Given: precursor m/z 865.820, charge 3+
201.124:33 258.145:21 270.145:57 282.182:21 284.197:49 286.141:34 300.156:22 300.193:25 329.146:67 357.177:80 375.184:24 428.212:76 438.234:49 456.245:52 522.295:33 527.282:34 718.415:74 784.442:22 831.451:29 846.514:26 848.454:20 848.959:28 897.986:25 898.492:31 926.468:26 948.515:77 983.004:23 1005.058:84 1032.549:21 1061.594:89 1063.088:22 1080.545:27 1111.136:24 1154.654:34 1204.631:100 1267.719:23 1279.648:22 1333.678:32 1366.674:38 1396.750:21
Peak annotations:
| m/z | ion |
|---|---|
| 1061.594 | y18^2+ |
| 1005.058 | y17^2+ |
| 357.177 | b4-H2O |
| 948.515 | y16^2+ |
| 718.415 | y6 |
| 270.145 | b3-H2O |
| 456.245 | b5-H2O |
| 1154.654 | y20^2+ |
| 201.124 | int. SI |
| 522.295 | y4 |
| 898.492 | y15^2+ isotope |
| 848.959 | y14^2+ isotope |
| 846.514 | y7 |
| 897.986 | y15^2+ |
| 300.193 | int. ISV |
| 1111.136 | b20^2+ |
| 375.184 | b4 |
| 1267.719 | y10 |
| 300.156 | int. VEA |
| 1396.750 | y11 |
| 258.145 | y2-H2O |
| 282.182 | int. ISV-H2O |
| 848.454 | y14^2+ |
Interpretation: SSISVILTVEAVEH[+57.0215]QVKPVFVEK
Est. probability: 0.70
Precursor neutral mass: 2594.438 Da

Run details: Taxonomy: Sus scrofa domesticus. Decellularized porcine heart extracellular matrix (HEM) hydrogel, used as a scaffold for engineered human cardiac tissues, was profiled by bottom-up proteomics. The design tests reproducibility across production batches from one donor (A#1–A#3) and across different donor hearts (A, B, C). The sample: material: decellularized heart extracellular matrix hydrogel. Digestion enzyme: trypsin. Data were collected with HCD fragmentation on Q Exactive HF.